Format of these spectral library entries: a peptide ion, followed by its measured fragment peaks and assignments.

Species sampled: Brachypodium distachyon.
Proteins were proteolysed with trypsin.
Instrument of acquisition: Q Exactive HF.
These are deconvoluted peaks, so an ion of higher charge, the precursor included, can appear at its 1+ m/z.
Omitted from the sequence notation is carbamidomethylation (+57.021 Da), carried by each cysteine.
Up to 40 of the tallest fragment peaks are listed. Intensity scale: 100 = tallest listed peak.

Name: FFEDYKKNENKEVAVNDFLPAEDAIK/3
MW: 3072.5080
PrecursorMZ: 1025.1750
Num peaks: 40
120.081 35 immonium F
129.102 35 y1-H2O
130.087 10 y1-NH3
136.076 8 immonium Y
147.113 21 y1
175.119 9
215.139 7
260.197 8 y2
267.149 33 a2
295.144 17 b2
331.234 9 y3
360.157 11
374.239 8
413.168 15 internal-PAED
446.258 9 y4
484.205 8 internal-PAEDA
503.280 7
523.225 8
539.213 10 b4
597.283 8 internal-PAEDAI
652.261 10
743.394 100 y7
780.323 8
856.483 17 y8
871.916 22 b14++
879.390 19
910.454 7
1003.543 29 y9
1008.459 8
1118.572 21 y10
1232.609 52 y11
1331.667 21 y12
1402.715 35 y13
1501.772 8 y14
1502.796 8
1572.741 18 b12
1671.797 25 b13
1743.844 27
1841.896 33 b15
2331.118 15 b19
Confidence: very strong